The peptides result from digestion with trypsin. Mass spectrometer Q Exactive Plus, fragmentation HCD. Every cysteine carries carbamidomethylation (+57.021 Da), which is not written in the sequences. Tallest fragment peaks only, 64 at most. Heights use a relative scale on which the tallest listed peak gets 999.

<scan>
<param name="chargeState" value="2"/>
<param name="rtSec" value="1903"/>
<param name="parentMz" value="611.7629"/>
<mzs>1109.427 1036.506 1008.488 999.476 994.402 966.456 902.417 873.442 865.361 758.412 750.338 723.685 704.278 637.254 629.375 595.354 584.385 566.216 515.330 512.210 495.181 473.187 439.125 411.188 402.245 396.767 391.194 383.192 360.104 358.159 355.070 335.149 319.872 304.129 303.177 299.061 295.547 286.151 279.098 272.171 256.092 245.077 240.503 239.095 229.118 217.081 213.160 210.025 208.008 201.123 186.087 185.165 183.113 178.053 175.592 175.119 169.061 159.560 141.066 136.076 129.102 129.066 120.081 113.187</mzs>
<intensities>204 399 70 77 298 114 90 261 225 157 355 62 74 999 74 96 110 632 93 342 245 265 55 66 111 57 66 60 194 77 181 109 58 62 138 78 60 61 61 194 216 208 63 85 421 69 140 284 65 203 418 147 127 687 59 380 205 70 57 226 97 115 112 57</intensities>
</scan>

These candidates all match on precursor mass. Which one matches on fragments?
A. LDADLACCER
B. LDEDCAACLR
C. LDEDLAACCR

Candidate C: LDEDLAACCR.

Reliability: very high
Explained peaks:
y(1)	175.119
a(2)	201.123
b(2)	229.118
y(2)	335.149
b(3)	358.159
internal DED	360.104
b(4)	473.187
y(3)	495.181
y(4)	566.216
y(5)	637.254
y(6)	750.338
y(7)	865.361
y(8)	994.402
y(9)	1109.427